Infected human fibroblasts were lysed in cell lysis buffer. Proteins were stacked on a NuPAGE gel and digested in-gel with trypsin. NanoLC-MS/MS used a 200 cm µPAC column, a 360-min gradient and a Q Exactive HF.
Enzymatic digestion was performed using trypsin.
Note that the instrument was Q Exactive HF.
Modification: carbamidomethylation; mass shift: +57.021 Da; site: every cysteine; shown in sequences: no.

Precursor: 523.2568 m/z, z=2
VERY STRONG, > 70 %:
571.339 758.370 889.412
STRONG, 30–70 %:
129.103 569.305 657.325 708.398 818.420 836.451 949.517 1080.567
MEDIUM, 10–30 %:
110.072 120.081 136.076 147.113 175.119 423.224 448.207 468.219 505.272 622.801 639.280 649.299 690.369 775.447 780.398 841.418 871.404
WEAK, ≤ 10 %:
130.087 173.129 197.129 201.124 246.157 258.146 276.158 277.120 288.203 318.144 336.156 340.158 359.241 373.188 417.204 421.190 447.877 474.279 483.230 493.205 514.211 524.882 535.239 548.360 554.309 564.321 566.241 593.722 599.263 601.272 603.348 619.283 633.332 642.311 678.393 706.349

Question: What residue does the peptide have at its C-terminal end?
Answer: Lysine (K).

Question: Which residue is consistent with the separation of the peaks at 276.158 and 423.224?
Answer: Between the peaks lies a gap of 147.066, matching phenylalanine (F), for which the residue mass is 147.068.

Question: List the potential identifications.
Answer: GVMTSFFEK (very high, 99%)

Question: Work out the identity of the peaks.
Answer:
- immonium F, 120.081
- a2, 129.103
- y1-NH3, 130.087
- y1, 147.113
- y2-H2O, 258.146
- y2, 276.158
- internal TSF-H2O, 318.144
- internal TSF, 336.156
- y3, 423.224
- y5, 657.325
- y6, 758.370
- y7-H2O, 871.404
- y7, 889.412

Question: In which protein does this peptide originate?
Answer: Exportin-5 C-terminal domain-containing protein (TGVEG_288460, V4Z0I5, Toxoplasma gondii), residues 1592 to 1600 (shared; other genes: 1).

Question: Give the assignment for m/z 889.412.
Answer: Peak at m/z 889.412, assigned y7: the last 7 residues (MTSFFEK), charge 1+.

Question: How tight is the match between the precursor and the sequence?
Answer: m/z calculated: 523.2548. Resulting error: +3.8 ppm.